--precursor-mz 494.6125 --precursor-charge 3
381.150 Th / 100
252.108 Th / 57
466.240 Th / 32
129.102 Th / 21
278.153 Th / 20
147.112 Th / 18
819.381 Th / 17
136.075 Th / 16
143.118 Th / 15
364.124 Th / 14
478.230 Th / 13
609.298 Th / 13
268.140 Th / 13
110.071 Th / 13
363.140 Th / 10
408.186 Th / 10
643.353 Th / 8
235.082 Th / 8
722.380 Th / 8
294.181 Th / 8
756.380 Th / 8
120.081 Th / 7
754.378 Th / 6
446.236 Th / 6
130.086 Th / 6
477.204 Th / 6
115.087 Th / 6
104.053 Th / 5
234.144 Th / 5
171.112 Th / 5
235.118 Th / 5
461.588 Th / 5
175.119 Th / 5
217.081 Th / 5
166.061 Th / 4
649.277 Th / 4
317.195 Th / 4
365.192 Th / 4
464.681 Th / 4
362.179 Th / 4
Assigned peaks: 147.112 -> y1+; 446.236 -> y4+; 609.298 -> y5+; 722.380 -> y6+; 643.353 -> y11++; 461.588 -> y12+++; 129.102 -> y1-H2O+; 130.086 -> y1-NH3+; 110.071 -> immonium H; 136.075 -> immonium Y
Best match: VPHGK[Carbamidomethyl]ALLYNGQK
Confidence: very weak
Could also be: VPH[Carbamidomethyl]GKALLYNGQK (very weak)
The doubt is over which residue is modified.
Precursor neutral mass: 1480.816 Da

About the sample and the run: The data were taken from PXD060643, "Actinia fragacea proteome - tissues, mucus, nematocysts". Sample: Actinia fragacea. Recorded for this sample: extract: SDT buffer protein extract, trypsin digest. Proteolysis was carried out with trypsin. The peptide ions were fragmented by HCD; the mass spectrometer was Q Exactive HF.